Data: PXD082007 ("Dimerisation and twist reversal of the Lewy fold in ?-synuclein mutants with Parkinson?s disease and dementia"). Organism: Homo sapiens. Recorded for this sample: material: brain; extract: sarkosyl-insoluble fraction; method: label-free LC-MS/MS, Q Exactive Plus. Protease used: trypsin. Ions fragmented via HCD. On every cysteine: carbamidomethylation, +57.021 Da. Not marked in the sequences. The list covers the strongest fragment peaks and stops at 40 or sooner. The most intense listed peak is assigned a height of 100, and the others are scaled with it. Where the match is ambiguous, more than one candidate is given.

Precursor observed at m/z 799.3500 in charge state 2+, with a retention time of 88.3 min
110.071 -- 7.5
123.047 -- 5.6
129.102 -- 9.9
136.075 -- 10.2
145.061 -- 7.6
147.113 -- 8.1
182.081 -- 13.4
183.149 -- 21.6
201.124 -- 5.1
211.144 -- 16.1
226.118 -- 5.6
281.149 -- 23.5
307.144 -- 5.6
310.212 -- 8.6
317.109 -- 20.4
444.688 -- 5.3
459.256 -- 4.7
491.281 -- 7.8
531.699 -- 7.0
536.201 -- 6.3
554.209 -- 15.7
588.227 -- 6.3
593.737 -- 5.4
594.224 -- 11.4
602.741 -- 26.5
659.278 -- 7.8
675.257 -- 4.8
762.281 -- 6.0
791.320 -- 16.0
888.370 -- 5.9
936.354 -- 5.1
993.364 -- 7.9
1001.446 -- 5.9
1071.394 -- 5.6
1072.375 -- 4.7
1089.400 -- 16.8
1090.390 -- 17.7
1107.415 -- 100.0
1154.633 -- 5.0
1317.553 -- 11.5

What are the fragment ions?
| m/z | ion |
|---|---|
| 1107.415 | b13 |
| 281.149 | y2 |
| 183.149 | PL-CO internal |
| 317.109 | b4 |
| 1090.390 | b13-NH3 |
| 1089.400 | b13-H2O |
| 211.144 | PL internal |
| 182.081 | y1 |
| 1317.553 | b15 |
| 136.075 | Imm-Y |
| 310.212 | PLV internal |
| 491.281 | y4 |
| 145.061 | b2 |
| 588.227 | b7 |
| 936.354 | b11 |
| 675.257 | b8 |

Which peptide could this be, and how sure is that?
GSGDPSSSSSSGNPLVY (99%)

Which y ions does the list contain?
y1, y2 and y4.